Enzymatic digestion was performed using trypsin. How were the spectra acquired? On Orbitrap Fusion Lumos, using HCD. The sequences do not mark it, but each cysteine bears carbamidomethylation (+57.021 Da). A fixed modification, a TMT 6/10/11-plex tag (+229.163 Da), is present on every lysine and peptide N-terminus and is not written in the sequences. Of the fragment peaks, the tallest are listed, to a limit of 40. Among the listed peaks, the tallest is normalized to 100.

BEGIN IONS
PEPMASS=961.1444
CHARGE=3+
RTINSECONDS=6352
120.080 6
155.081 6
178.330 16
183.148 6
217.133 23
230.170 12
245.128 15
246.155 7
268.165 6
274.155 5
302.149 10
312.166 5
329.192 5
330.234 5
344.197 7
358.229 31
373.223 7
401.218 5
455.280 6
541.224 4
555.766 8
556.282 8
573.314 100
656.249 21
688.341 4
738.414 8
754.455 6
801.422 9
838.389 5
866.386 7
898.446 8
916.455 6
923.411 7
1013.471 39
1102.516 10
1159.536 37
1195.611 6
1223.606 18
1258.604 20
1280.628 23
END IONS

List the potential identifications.
QPPWCDPLGPFVVGGEDLDPFGPR [99%]

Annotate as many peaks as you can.
329.192	y3
573.314	y5
688.341	y6
801.422	y7
401.218	y7^2
916.455	y8
1102.516	y10
1159.536	y11
1258.604	y12
358.229	b1
455.280	b2
738.414	b4
898.446	b5
1013.471	b6
1223.606	b8
1280.628	b9
312.166	y3-17
556.282	y5-17
330.234	a1
1195.611	a8
155.081	internal GP
217.133	internal PF-28
245.128	internal PF
268.165	internal PLG
302.149	internal GPF
344.197	internal PFV
541.224	internal PPWC
656.249	internal PPWCD
120.080	F immonium
230.170	cleaved tag

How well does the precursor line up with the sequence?
Calculated m/z 961.1442 implies an error of +0.2 ppm.

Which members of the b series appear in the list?
b1, b2, b4, b5, b6, b8 and b9.